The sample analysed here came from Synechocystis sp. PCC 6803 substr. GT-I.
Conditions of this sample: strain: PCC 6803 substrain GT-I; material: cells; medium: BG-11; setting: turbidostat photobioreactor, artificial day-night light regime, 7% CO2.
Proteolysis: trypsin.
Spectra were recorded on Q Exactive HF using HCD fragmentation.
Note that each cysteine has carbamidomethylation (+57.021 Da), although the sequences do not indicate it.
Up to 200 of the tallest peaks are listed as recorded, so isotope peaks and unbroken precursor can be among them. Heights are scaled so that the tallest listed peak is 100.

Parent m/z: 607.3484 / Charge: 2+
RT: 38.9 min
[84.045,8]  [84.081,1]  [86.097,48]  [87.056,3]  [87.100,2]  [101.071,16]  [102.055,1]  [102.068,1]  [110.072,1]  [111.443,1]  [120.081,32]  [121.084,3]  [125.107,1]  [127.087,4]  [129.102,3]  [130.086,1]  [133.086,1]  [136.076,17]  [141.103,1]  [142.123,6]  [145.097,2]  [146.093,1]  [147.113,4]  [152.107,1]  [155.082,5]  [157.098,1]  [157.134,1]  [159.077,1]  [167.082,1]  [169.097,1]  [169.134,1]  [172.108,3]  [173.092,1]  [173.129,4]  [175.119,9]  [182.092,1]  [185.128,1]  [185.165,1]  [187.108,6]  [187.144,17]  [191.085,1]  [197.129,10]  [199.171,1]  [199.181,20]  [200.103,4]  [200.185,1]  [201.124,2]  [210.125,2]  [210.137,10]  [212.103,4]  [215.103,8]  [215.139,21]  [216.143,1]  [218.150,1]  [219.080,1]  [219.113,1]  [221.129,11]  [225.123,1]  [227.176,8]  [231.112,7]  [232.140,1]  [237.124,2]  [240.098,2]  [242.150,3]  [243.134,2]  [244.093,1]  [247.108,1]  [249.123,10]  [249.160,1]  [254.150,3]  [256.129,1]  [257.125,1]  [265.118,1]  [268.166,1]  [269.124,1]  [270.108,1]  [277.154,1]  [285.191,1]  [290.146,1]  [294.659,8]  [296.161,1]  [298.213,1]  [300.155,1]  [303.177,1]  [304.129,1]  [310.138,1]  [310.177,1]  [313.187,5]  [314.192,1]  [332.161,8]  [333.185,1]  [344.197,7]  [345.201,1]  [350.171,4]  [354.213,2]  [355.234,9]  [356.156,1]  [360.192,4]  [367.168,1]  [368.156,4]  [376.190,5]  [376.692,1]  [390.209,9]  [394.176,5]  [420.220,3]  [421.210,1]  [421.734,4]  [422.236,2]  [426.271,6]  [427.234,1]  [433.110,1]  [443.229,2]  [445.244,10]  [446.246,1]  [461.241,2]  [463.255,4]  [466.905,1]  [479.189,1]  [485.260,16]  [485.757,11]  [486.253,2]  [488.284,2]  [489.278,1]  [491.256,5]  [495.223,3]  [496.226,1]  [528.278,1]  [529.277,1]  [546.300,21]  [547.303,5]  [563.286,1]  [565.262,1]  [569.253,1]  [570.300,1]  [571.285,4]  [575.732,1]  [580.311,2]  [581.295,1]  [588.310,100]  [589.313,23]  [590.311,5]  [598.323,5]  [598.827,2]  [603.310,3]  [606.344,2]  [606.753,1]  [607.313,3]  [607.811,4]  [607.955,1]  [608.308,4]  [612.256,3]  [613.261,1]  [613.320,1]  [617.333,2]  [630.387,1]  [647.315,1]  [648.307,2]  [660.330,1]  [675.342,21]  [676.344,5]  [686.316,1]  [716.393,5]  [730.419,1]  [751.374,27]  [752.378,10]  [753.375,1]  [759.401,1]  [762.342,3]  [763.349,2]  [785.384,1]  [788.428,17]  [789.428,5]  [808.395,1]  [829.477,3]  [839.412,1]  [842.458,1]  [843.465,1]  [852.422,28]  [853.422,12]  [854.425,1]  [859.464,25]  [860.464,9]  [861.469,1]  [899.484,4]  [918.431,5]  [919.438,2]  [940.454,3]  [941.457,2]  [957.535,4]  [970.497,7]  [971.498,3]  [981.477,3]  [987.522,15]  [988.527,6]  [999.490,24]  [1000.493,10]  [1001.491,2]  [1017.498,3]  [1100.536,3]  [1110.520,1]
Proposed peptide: LLQALEGVSQR
Assignment confidence: 99%
Mass error: -0.3 ppm; Intensity explained: 31%; Cleavages seen: 9 of 10; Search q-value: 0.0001; From protein: dITP/XTP pyrophosphatase (slr0402, P74432); Residues: 97-107; Organism: Synechocystis sp.; Residues whose order the peaks leave open: none
Assignments: imm(E-18) (84.045) | imm(L/I) (86.097) | imm(L/I) M+1 (87.100) | imm(Q) (101.071) | imm(E) (102.055) | y1 (175.119) | a2 (199.181) | a2 M+1 (200.185) | b2 (227.176) | internal-LEG (300.155) | y2 (303.177) | internal-LQA (313.187) | internal-LQA M+1 (314.192) | b3 (355.234) | y3 (390.209) | b4 (426.271) | y9-18^2+ (485.260) | y9-18^2+ M+1 (485.757) | y4 (489.278) | y5 (546.300) | y5 M+1 (547.303) | y6 (675.342) | y6 M+1 (676.344) | y7 (788.428) | y7 M+1 (789.428) | y8 (859.464) | y8 M+1 (860.464) | y8 M+2 (861.469) | y9-17 (970.497) | y9-17 M+1 (971.498) | y9 (987.522) | y9 M+1 (988.527)
Probably mixed in: LTFTYPASTGR (2+), giving b2 (215.139) | y2 (232.140) | y4 (420.220) | b4 (463.255) | y5 (491.256) | y6 (588.310) | y7 (751.374) | y8 (852.422) | y9 (999.490) | y10 (1100.536)